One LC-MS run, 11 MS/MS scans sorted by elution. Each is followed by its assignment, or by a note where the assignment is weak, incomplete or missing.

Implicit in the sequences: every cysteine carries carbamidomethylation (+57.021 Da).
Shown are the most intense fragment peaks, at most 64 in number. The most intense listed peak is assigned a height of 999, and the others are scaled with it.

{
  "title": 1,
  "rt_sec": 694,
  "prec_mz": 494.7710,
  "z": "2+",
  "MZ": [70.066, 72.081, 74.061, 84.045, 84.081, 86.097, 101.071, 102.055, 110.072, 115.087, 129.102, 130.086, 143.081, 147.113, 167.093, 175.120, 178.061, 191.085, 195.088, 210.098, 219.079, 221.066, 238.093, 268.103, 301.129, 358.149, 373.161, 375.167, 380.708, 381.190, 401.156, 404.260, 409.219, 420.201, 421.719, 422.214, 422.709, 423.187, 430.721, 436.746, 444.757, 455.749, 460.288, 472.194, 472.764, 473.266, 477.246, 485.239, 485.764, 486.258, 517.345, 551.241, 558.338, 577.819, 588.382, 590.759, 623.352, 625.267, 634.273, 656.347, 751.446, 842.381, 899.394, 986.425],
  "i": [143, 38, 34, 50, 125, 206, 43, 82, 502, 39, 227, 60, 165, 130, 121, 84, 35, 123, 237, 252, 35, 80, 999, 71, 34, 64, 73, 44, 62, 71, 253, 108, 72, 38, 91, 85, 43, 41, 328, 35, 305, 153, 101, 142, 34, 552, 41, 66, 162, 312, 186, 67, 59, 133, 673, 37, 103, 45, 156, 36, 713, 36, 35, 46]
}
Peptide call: (carb)-GHYAITRK
Estimated confidence: almost certain
Identified fragments: 147.113: y1 +K, 404.260: y3 +TR, 517.345: y4 +I, 588.382: y5 +A, 751.446: y6 +Y, 444.757: y7^2+ +H, 238.093: b2 +(carb)-GH, 401.156: b3 +Y, 472.194: b4 +A, 421.719: b7^2+ +ITR, 129.102: y1-H2O, 130.086: y1-NH3, 210.098: a2, 373.161: a3, 485.764: p-H2O^2+, 486.258: p-NH3^2+, 301.129: int HY, 74.061: imm T, 84.081: imm K-NH3, 86.097: imm L/I, 110.072: imm H

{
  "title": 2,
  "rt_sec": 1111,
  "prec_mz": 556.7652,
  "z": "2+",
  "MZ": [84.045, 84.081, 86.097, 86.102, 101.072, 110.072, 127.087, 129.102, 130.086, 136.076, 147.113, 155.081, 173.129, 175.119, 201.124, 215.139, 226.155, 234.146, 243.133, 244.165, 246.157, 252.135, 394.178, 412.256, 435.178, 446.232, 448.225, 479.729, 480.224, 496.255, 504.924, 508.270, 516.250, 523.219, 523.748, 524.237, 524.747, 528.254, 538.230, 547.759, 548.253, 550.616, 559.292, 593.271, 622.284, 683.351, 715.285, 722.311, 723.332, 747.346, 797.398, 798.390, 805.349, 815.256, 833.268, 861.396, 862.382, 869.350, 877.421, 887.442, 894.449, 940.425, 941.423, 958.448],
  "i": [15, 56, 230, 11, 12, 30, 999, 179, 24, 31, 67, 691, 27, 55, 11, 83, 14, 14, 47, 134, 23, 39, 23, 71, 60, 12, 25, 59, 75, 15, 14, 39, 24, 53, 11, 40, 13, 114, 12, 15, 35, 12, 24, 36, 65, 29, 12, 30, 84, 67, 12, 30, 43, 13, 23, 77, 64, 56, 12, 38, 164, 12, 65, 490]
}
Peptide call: GPPNGMM(ox)PAPK
Estimated confidence: highly likely
Identified fragments: 147.113: y1 +K, 244.165: y2 +P, 412.256: y4 +PA, 559.292: y5 +M(ox), 747.346: y7 +GM, 861.396: y8 +N, 958.448: y9 +P, 479.729: y9^2+, 528.254: y10^2+ +P, 155.081: b2 +GP, 252.135: b3 +P, 129.102: y1-H2O, 130.086: y1-NH3, 226.155: y2-H2O, 683.351: y7-CH4SO, 797.398: y8-CH4SO, 894.449: y9-CH4SO, 941.423: y9-NH3, 496.255: y10-CH4SO^2+, 127.087: a2, 547.759: p-H2O^2+, 548.253: p-NH3^2+, 84.081: imm K-NH3

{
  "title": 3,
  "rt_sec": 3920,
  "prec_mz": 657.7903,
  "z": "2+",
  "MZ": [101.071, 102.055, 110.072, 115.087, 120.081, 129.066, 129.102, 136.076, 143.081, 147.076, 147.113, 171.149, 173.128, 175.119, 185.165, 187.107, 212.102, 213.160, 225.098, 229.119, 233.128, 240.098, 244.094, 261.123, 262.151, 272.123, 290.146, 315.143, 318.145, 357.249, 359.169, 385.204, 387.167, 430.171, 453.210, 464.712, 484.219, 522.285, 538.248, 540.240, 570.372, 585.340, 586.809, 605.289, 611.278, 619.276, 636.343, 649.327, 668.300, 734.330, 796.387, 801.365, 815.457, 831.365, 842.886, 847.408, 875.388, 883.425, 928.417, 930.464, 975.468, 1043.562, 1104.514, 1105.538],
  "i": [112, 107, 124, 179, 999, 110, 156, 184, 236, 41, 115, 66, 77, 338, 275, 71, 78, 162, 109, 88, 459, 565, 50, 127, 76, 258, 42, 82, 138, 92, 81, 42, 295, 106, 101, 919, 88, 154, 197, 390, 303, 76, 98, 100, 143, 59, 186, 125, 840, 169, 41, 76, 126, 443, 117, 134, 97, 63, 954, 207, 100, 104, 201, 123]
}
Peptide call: (pyro)-QQFPYGASYDR
Estimated confidence: almost certain
Identified fragments: 175.119: y1 +R, 290.146: y2 +D, 453.210: y3 +Y, 540.240: y4 +S, 611.278: y5 +A, 668.300: y6 +G, 831.365: y7 +Y, 928.417: y8 +P, 464.712: y8^2+, 538.248: y9^2+ +F, 240.098: b2 +(pyro)-QQ, 387.167: b3 +F, 484.219: b4 +P, 212.102: a2, 359.169: a3, 129.066: int GA, 233.128: int PY-CO, 261.123: int PY, 318.145: int PYG, 101.071: imm Q, 120.081: imm F, 136.076: imm Y

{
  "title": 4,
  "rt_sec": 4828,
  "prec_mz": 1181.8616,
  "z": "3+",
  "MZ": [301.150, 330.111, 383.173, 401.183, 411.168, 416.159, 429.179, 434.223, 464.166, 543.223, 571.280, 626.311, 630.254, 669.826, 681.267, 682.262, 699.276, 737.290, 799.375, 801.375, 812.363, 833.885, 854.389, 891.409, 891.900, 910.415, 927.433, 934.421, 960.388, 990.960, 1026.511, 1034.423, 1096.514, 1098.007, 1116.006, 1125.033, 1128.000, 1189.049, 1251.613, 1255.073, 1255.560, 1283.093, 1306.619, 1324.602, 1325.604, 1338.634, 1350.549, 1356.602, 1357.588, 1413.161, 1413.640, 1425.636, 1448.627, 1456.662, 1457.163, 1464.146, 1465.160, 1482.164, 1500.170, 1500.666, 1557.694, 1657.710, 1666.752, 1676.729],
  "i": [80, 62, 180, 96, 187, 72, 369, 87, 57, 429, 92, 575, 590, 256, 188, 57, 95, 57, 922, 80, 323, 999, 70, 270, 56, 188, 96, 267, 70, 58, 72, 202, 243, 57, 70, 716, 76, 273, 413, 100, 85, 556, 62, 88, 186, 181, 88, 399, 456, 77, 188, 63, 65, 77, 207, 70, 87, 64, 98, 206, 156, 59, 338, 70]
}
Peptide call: Q(deam)MSVNSSIMGMQGPNLSNPCASPQVQPMHSEAK
Estimated confidence: highly likely
Identified fragments: 434.223: y4, 571.280: y5 +H, 799.375: y7 +PM, 927.433: y8 +Q, 1026.511: y9 +V, 1251.613: y11 +PQ, 626.311: y11^2+, 1338.634: y12 +S, 669.826: y12^2+, 1666.752: y15 +PCA, 833.885: y15^2+, 934.421: y17^2+ +SN, 990.960: y18^2+ +L, 1096.514: y20^2+ +PN, 1125.033: y21^2+ +G, 1189.049: y22^2+ +Q, 1283.093: y24^2+ +GM, 1676.729: b16, 910.415: y8-NH3, 1116.006: y21-H2O^2+, 330.111: b3-H2O, 429.179: b4-H2O, 543.223: b5-H2O, 630.254: b6-H2O, 301.150: int SVN, 416.159: int PCAS

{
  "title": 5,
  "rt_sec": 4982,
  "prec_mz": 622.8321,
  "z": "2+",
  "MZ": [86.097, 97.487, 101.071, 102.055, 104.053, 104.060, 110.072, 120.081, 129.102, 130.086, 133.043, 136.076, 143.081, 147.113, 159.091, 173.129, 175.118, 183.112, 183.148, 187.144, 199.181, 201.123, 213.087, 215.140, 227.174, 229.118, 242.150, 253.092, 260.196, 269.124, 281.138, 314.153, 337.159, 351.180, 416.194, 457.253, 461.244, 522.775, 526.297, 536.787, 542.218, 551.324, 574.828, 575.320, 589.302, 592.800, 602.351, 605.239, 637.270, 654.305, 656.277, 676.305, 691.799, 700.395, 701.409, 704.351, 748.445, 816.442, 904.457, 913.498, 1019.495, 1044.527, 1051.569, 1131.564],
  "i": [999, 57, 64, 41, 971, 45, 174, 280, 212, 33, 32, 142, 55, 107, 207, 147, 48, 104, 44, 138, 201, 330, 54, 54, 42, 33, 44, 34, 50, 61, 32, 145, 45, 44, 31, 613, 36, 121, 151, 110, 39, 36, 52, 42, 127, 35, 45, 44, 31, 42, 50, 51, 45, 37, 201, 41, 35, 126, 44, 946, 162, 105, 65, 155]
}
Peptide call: ISMPDVN(deam)LNLK
Estimated confidence: less likely
Alternatives: ISMPDVNLN(deam)LK - less likely
The fragments leave the site open.
Identified fragments (top candidate): 147.113: y1 +K, 260.196: y2 +L, 602.351: y5 +N(deam)LN, 816.442: y7 +DV, 913.498: y8 +P, 457.253: y8^2+, 1044.527: y9 +M, 522.775: y9^2+, 1131.564: y10 +S, 201.123: b2 +IS, 129.102: y1-H2O, 130.086: y1-NH3, 183.112: b2-H2O, 314.153: b3-H2O, 173.129: a2, 213.087: int PD, 229.118: int N(deam)L, 654.305: int PDVN(deam)LN, 86.097: imm L/I, 104.053: imm M

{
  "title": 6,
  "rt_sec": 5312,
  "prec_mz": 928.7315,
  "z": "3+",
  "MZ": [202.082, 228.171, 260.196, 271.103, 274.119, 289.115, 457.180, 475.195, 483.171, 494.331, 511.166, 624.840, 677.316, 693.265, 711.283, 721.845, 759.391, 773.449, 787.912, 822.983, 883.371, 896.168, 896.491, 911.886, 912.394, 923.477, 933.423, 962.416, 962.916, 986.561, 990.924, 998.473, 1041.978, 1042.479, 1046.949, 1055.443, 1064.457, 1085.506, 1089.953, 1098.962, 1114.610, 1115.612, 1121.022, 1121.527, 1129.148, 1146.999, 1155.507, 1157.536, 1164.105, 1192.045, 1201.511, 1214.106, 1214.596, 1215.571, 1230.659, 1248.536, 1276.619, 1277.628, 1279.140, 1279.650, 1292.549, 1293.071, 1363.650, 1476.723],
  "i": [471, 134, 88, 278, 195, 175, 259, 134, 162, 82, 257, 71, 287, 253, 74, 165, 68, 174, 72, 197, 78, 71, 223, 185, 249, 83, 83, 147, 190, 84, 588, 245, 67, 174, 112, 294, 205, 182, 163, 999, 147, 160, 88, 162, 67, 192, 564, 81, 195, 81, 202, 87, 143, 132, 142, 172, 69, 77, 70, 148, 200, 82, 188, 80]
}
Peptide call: NSSWLSEGTGGFSSWHMNNSNGNWK
Estimated confidence: highly likely
Identified fragments: 933.423: y8, 1064.457: y9 +M, 1201.511: y10 +H, 883.371: y15^2+, 911.886: y16^2+ +G, 990.924: y18^2+ +GT, 1055.443: y19^2+ +E, 1098.962: y20^2+ +S, 1155.507: y21^2+ +L, 1248.536: y22^2+ +W, 202.082: b2 +NS, 289.115: b3 +S, 475.195: b4 +W, 962.416: b9, 1046.949: y19-NH3^2+, 1089.953: y20-H2O^2+, 1146.999: y21-NH3^2+, 271.103: b3-H2O, 457.180: b4-H2O, 1292.549: b13-H2O, 274.119: int SW, 912.394: y16^2+ isotope

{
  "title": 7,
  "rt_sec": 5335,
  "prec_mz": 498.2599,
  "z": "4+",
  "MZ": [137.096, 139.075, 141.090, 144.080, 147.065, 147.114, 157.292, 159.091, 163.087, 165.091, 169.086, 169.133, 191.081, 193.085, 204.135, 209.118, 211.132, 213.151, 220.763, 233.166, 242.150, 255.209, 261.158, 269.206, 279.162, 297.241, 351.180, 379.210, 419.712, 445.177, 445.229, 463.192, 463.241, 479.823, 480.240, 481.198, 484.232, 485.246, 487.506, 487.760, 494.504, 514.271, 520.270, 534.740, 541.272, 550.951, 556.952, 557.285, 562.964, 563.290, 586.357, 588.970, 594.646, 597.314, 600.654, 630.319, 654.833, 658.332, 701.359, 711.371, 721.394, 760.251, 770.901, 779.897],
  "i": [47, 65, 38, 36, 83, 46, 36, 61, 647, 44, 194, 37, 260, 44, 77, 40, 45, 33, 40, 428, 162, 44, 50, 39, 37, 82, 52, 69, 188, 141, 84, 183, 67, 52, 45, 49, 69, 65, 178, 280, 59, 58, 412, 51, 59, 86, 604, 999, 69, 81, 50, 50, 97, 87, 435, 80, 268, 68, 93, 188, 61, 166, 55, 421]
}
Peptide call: (carb)-FIQHLDLIEHASTHTGK
Estimated confidence: almost certain
Identified fragments: 147.114: y1 +K, 204.135: y2 +G, 630.319: y6, 701.359: y7 +A, 351.180: y7^2+, 419.712: y8^2+ +H, 484.232: y9^2+ +E, 597.314: y11^2+ +LI, 654.833: y12^2+ +D, 711.371: y13^2+ +L, 779.897: y14^2+ +H, 520.270: y14^3+, 562.964: y15^3+ +Q, 600.654: y16^3+ +I, 191.081: b1 +(carb)-F, 770.901: y14-H2O^2+, 163.087: a1, 379.210: int IQH

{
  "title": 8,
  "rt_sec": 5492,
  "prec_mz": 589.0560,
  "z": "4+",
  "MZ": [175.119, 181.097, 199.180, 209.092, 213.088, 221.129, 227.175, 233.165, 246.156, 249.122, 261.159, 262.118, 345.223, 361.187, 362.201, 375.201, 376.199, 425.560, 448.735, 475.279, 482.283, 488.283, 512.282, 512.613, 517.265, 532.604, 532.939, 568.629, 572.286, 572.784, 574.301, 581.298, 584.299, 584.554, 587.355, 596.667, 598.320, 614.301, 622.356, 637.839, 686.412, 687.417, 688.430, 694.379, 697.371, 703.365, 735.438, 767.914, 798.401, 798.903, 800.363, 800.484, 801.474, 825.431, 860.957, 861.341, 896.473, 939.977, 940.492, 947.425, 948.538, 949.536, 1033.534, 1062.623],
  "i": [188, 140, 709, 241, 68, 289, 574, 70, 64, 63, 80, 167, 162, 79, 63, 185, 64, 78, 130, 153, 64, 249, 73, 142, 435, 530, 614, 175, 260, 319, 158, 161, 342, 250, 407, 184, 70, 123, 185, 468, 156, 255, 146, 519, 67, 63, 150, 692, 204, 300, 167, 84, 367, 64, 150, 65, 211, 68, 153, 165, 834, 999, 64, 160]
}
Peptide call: QPFTSAWFLLQHAQNTHGLR picked at isotope +1
Estimated confidence: highly likely
Identified fragments: 175.119: y1 +R, 345.223: y3 +GL, 482.283: y4 +H, 697.371: y6 +NT, 825.431: y7 +Q, 896.473: y8 +A, 448.735: y8^2+, 1033.534: y9 +H, 517.265: y9^2+, 581.298: y10^2+ +Q, 637.839: y11^2+ +L, 425.560: y11^3+, 694.379: y12^2+ +L, 767.914: y13^2+ +F, 512.282: y13^3+, 860.957: y14^2+ +W, 574.301: y14^3+, 939.977: y16^2+ +SA, 572.286: y10-H2O^2+, 572.784: y10-NH3^2+, 209.092: b2-NH3, 614.301: b6-H2O, 800.363: b7-H2O, 947.425: b8-H2O, 584.299: p-H2O^4+, 584.554: p-NH3^4+, 512.613: y13^3+ isotope

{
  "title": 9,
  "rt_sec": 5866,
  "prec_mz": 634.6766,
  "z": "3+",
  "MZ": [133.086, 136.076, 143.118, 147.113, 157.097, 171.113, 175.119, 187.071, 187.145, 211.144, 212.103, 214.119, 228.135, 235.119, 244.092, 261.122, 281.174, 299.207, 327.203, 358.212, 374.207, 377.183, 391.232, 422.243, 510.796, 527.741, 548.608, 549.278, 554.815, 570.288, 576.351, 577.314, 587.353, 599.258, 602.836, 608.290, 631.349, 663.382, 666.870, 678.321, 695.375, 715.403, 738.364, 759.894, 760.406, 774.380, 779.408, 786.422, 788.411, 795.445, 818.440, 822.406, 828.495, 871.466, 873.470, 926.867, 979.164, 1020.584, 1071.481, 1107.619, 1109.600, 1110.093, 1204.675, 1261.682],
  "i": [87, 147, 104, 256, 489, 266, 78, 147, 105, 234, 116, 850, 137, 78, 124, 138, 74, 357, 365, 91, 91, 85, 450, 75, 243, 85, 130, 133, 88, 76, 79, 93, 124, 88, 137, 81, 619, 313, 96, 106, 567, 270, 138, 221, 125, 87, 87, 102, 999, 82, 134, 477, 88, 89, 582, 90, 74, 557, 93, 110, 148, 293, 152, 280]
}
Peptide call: (carb)-IGLGEGAGPSPFLSGKPFK
Estimated confidence: almost certain
Identified fragments: 147.113: y1 +K, 391.232: y3 +PF, 576.351: y5 +GK, 663.382: y6 +S, 1020.584: y9 +PFL, 510.796: y9^2+, 1107.619: y10 +S, 1204.675: y11 +P, 602.836: y11^2+, 1261.682: y12 +G, 631.349: y12^2+, 666.870: y13^2+ +A, 695.375: y14^2+ +G, 759.894: y15^2+ +E, 788.411: y16^2+ +G, 873.470: y18^2+ +GL, 157.097: b1 +(carb)-I, 214.119: b2 +G, 327.203: b3 +L, 570.288: b6 +GEG, 374.207: y3-NH3, 779.408: y16-H2O^2+, 299.207: a3, 143.118: int GL-CO, 171.113: int GL, 187.071: int GE, 228.135: int GLG, 244.092: int GEG, 358.212: int PFL

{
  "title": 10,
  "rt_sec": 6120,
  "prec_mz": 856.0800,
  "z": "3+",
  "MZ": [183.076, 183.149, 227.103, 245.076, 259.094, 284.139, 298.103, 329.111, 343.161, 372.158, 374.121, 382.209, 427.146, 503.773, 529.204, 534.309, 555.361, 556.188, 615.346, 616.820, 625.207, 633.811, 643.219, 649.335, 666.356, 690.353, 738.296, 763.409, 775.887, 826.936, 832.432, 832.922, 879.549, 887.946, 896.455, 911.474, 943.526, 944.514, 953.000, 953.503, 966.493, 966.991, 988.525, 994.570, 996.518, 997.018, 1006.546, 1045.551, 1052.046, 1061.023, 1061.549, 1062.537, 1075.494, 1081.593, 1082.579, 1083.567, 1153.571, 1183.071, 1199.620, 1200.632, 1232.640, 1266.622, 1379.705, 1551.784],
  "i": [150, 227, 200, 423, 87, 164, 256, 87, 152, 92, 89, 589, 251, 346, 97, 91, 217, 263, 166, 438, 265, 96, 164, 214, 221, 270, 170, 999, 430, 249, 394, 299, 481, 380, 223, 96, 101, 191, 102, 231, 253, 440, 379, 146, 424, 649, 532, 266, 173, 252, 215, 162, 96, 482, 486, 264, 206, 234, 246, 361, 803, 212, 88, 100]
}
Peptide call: EADEESLQLGNFPEPLFDVCKK picked at isotope +1
Estimated confidence: highly likely
Identified fragments: 534.309: y4, 649.335: y5 +D, 1006.546: y8 +PLF, 503.773: y8^2+, 1232.640: y10 +PE, 616.820: y10^2+, 1379.705: y11 +F, 690.353: y11^2+, 775.887: y13^2+ +GN, 832.432: y14^2+ +L, 896.455: y15^2+ +Q, 953.000: y16^2+ +L, 996.518: y17^2+ +S, 1183.071: y20^2+ +DEE, 988.525: y8-H2O, 887.946: y15-NH3^2+, 1052.046: y18-H2O^2+, 183.076: b2-H2O, 298.103: b3-H2O, 427.146: b4-H2O, 556.188: b5-H2O, 643.219: b6-H2O, 374.121: int DEE, 953.503: y16^2+ isotope, 997.018: y17^2+ isotope

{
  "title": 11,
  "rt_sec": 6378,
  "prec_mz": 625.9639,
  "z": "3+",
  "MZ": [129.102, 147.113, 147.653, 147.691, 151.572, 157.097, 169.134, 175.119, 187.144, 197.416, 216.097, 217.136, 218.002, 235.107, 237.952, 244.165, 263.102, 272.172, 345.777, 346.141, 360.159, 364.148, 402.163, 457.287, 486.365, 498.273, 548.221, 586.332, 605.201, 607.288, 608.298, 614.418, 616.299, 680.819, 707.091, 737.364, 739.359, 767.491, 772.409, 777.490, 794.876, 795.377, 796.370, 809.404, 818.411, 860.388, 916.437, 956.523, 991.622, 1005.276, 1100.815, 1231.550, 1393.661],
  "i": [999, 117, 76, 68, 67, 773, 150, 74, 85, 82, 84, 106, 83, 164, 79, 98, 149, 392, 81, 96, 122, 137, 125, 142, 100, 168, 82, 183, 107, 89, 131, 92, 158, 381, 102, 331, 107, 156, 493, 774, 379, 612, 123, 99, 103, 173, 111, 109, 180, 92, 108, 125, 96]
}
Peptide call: (carb)-LMDLEDCALWEGKPR
Estimated confidence: almost certain
Identified fragments: 175.119: y1 +R, 272.172: y2 +P, 457.287: y4 +GK, 586.332: y5 +E, 772.409: y6 +W, 956.523: y8 +AL, 616.299: y10^2+ +DC, 680.819: y11^2+ +E, 737.364: y12^2+ +L, 794.876: y13^2+ +D, 860.388: y14^2+ +M, 157.097: b1 +(carb)-L, 607.288: y10-H2O^2+, 129.102: a1, 360.159: int MDL, 795.377: y13^2+ isotope

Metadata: The specimen is from Homo sapiens. The sample: strain: U2OS; treatment: untreated; time: 0 h; extract: His10-SUMO-2 conjugate purification (denaturing). Protease: trypsin. The fragments were produced by HCD.